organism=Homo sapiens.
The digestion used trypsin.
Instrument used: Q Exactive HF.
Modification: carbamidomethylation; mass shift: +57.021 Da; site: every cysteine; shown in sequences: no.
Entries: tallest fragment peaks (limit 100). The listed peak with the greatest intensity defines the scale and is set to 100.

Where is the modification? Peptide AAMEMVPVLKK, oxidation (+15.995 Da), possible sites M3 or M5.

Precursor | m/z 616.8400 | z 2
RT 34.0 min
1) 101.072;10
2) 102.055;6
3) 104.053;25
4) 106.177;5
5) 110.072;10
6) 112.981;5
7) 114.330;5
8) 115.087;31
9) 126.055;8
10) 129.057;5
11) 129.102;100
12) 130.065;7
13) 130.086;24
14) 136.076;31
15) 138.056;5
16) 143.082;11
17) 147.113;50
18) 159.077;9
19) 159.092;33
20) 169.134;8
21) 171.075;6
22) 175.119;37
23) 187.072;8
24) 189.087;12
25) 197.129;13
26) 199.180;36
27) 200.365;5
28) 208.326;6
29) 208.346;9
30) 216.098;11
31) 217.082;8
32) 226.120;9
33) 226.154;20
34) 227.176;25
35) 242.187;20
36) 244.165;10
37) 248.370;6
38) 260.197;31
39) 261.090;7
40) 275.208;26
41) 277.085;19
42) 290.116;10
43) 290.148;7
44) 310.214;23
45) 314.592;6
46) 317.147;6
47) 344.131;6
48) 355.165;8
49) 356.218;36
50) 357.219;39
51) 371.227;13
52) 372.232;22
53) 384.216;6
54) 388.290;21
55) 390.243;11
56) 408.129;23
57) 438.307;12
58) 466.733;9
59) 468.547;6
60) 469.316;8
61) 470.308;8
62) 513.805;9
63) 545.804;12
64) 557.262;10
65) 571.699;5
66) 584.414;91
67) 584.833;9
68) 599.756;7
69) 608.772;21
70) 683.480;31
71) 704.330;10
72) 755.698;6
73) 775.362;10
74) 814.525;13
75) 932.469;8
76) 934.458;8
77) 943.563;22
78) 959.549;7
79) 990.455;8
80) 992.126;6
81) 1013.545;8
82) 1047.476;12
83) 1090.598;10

It sits on M3: AAM(+15.99)EMVPVLKK. Take b3 at 290.116, y7 at 814.525 and y8 at 943.563: this evidence fits M3 and not M5.

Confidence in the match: 99%
Marked peaks: 147.113 y1; 275.208 y2; 388.290 y3; 584.414 y5; 683.480 y6; 814.525 y7; 943.563 y8; 1090.598 y9; 545.804 y9++; 143.082 b2; 290.116 b3; 129.102 y1-H2O; 130.086 y1-NH3; 513.805 y9-CH4SO++; 226.120 b3-CH4SO; 115.087 a2; 310.214 int(PVL); 408.129 int(M(+15.99)EM); 438.307 int(PVLK); 102.055 immonium E; 104.053 immonium M
Another precursor seems to contribute: WGSQAFHNMR [z=2] - 175.119 y1; 557.262 y4; 704.330 y5; 990.455 y8; 1047.476 y9